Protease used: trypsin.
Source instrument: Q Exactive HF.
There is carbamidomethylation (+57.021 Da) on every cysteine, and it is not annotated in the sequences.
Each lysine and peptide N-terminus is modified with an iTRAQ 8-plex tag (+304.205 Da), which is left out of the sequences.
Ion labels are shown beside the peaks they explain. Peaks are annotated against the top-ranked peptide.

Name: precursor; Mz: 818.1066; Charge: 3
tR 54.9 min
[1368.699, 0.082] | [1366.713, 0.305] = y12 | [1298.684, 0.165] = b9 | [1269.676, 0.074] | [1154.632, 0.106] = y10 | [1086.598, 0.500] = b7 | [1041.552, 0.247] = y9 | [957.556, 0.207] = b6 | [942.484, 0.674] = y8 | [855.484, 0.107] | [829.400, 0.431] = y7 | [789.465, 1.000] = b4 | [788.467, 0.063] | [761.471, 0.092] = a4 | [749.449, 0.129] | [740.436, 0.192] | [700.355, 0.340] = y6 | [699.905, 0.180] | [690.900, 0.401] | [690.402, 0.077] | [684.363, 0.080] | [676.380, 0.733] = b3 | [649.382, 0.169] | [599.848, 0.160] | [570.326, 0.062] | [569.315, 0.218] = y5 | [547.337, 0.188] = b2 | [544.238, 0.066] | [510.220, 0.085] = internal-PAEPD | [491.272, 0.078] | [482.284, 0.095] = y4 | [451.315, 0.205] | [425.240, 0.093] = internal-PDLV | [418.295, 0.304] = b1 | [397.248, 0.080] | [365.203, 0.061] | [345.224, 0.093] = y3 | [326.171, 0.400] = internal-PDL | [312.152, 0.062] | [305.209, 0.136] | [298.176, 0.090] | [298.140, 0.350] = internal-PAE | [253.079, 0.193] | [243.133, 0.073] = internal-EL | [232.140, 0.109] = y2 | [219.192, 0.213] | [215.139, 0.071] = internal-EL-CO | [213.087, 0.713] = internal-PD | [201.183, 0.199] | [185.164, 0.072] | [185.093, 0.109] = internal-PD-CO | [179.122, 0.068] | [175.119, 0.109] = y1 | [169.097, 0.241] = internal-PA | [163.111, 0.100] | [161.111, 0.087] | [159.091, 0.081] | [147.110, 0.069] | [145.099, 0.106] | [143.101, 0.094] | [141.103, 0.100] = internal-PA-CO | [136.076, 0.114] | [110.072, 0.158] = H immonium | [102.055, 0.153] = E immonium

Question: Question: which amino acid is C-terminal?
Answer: Arginine, written R.

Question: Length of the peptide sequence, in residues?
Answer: 19 residues.

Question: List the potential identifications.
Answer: LEELPAEPDLVLEMSHLGR 0.99

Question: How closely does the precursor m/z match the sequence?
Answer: The error is -0.3 ppm, given a calculated m/z of 818.1068.